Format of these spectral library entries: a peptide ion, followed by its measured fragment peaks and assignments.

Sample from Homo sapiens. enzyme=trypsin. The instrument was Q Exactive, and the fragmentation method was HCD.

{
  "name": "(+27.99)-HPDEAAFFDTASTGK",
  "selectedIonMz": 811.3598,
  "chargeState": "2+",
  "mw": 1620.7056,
  "moz": [1456.656,1359.604,1301.742,1244.569,1188.649,1115.536,1075.557,1074.558,1058.418,1044.501,1040.488,1039.483,976.493,975.486,973.460,912.426,848.430,847.424,826.391,809.450,797.343,796.319,788.359,679.322,650.251,649.256,578.221,564.299,507.182,479.261,479.187,463.251,413.165,392.214,378.140,366.177,348.165,342.129,332.135,305.182,301.186,293.112,288.203,253.093,237.135,235.120,228.134,227.102,226.118,225.098,215.139,213.087,204.134,201.123,185.092,175.119,166.061,159.091,147.113,138.066,136.076,130.086,129.102,120.081],
  "relInt": [27,20,21,15,17,24,25,19,15,34,26,13,42,34,35,15,23,17,37,47,15,24,20,25,14,54,43,30,42,27,14,14,27,34,33,45,32,37,13,30,18,18,16,77,19,22,16,13,14,14,14,34,42,16,16,45,100,18,53,19,62,36,72,55],
  "ann": ["y(14)","y(13)","","y(12)","","y(11)","","","b(9)","y(10)","","","","","y(9)","","","","y(8)","","","b(7)","","y(7)","","b(6)","b(5)","y(6)","b(4)","","a(4)","y(5)","internal-PDEA","y(4)","b(3)","","","internal-PDE","","y(3)","","","","","","a(2)","","","","","","internal-PD","y(2)","","internal-PD-CO","","b(1)","","y(1)","a(1)","","y(1)-NH3","y(1)-H2O","immonium F"]
}
Probability correct: 90%